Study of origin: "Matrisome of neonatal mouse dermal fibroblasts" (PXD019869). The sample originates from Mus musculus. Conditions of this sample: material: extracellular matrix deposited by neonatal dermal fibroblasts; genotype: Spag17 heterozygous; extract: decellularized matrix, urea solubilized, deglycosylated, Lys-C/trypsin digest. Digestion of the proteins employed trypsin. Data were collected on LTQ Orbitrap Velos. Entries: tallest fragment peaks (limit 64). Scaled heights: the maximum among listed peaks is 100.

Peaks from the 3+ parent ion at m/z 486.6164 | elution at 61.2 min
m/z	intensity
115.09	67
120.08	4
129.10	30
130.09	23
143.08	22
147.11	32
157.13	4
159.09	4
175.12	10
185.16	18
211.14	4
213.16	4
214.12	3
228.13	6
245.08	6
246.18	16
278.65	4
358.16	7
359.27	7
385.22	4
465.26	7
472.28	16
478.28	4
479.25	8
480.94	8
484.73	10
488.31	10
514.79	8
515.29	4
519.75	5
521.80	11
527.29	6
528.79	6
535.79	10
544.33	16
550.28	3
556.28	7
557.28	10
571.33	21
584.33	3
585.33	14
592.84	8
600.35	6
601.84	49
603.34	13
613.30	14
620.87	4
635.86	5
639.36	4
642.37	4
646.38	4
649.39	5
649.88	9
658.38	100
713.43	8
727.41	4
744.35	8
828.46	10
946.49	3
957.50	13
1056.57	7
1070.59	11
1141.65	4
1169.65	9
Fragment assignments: 147.11 [y1 +K], 246.18 [y2 +V], 359.27 [y3 +L], 488.31 [y4 +E], 603.34 [y5 +D], 544.33 [y9++], 601.84 [y10++ +D], 658.38 [y11++ +I], 143.08 [b1 +(+43.01)-V], 527.29 [b4 +IDR], 727.41 [b6 +LS], 129.10 [y1-H2O], 130.09 [y1-NH3], 592.84 [y10-H2O++], 649.88 [y11-NH3++], 115.09 [a1], 480.94 [prec-NH3+++], 185.16 [internal-LV-CO], 213.16 [internal-LV], 245.08 [internal-DE], 358.16 [internal-DEL], 385.22 [internal-IDR]
Top candidate: (+43.01)-VIDRLSKDELVK
How sure: probable
Chemical formula: C63H112N18O21
Error: +1.7 ppm
Matched intensity: 60%
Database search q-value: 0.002
Neutral mass: 1456.827 Da